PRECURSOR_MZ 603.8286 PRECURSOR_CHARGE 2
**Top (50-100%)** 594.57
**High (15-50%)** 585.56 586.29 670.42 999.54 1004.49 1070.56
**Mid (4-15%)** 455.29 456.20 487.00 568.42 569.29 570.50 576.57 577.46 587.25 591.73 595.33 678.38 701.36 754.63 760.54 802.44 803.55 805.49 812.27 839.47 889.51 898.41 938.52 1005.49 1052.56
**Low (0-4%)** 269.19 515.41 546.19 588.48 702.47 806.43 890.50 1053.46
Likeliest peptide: K[+8.0142]ATGYYFVNK[+8.0142]
Confidence in the match: 0.99
Calculated monoisotopic mass: 1205.6416 Da
Precursor error: +0.9 ppm
Explained intensity: 41%
Bonds covered: 7 of 9
From protein: Uncharacterized lipoprotein SAV0437 (lpl2, Q99WG5)
Taxon: Staphylococcus aureus
Precursor neutral mass: 1205.643 Da
Order not fixed by the main ion series: G4-Y5, N9-K10
Peak assignments: y2 = 269.19; y4 = 515.41; y5 = 678.38; y7 = 898.41; y8 = 999.54; y9 = 1070.56; b7 = 839.47; b8 = 938.52; parent-H2O^2 = 594.57

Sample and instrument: The biological source of the sample is Staphylococcus aureus subsp. aureus str. Newman. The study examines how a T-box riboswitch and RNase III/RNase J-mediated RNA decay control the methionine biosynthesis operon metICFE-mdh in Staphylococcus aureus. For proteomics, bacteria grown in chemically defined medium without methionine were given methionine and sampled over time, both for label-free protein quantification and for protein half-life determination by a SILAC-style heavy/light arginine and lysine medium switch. The digesting enzyme was trypsin. Method used for fragmentation: CID. The fragment scans are low resolution (about ±0.5 m/z).